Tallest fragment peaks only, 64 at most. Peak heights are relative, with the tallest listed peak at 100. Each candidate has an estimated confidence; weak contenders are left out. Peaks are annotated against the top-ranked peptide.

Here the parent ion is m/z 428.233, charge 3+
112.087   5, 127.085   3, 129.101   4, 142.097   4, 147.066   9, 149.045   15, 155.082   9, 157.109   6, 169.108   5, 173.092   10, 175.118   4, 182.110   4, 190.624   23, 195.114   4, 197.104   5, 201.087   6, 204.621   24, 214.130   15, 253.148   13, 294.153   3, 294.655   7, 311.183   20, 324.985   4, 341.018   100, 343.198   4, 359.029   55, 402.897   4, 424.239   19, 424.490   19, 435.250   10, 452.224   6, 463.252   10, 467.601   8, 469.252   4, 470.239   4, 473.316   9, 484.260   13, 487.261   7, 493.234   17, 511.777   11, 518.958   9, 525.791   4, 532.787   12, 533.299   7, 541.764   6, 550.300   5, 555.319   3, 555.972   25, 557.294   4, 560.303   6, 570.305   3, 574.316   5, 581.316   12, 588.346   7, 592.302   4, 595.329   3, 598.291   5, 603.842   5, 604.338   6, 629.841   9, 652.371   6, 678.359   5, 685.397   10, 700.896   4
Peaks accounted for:
y(4): 473.316
y(5): 588.346
y(6): 685.397
y(6)(2+): 343.198
b(4): 470.239
b(5): 598.291
y(1)-18: 129.101
b(4)-18: 452.224
R-17 immonium: 112.087
Best hit: ERPSQPDGLRK
Certainty: 0.90
Molecular formula: C53H91N19O18 | Theoretical neutral mass: 1281.6789 Da | Backbone bonds with an ion: 4 of 10 | Protein: Eukaryotic translation initiation factor 4 gamma 1 (EIF4G1, F1MX04) | Position in protein: 1203-1213 | Organism: Bos taurus | Measured neutral mass: 1281.677 Da

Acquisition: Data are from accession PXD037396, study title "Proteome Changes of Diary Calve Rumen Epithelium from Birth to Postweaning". The biological source of the sample is Bos taurus. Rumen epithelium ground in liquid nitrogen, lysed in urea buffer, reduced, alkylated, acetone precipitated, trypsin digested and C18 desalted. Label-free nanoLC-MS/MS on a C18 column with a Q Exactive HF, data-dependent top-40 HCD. Enzyme used for proteolysis: trypsin. Acquisition details: instrument Q Exactive HF, fragmentation HCD.